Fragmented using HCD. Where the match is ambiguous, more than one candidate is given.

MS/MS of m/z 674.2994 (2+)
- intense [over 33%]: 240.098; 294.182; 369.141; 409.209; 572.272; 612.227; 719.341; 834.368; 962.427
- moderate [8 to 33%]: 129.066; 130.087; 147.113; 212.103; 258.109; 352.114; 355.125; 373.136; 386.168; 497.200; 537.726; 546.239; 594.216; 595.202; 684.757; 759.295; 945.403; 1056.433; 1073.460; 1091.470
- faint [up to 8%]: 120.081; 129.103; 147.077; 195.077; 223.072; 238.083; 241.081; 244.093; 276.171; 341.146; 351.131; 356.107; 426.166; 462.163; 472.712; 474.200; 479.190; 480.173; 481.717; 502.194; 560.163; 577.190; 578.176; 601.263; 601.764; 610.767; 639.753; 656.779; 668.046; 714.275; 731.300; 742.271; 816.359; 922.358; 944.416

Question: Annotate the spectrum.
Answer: b2-NH3+ at 240.098, y6+ at 834.368, y4+ at 572.272, y3+ at 409.209, b5-NH3+ at 612.227, y2+ at 294.182, y5+ at 719.341, b3-NH3+ at 369.141, y7+ at 962.427, y1+ at 147.113, b6-NH3+ at 759.295, y8+ at 1091.470, internal QE at 258.109, b4-NH3+ at 497.200, y7-NH3+ at 945.403, b3+ at 386.168, y8-NH3++ at 537.726, internal EQD-H2O at 355.125, internal EQD at 373.136, y8-H2O+ at 1073.460, y8++ at 546.239, y1-NH3+ at 130.087, y7++ at 481.717, internal QD at 244.093, y1-H2O+ at 129.103, y9-H2O++ iso1 at 601.764, y9-H2O++ at 601.263, y7-H2O++ at 472.712, b7-NH3+ at 922.358, immonium F at 120.081, y7-H2O+ at 944.416, y6-H2O+ at 816.359, internal DFY at 426.166, y2-H2O+ at 276.171

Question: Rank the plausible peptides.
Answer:
- QQEQDFYDFK [confident]

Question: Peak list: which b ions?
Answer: b3.

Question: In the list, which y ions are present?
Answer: y1, y2, y3, y4, y5, y6, y7 and y8.

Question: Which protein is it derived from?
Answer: Glutathione peroxidase 7 (GPX7, Q96SL4), residues 20 to 29.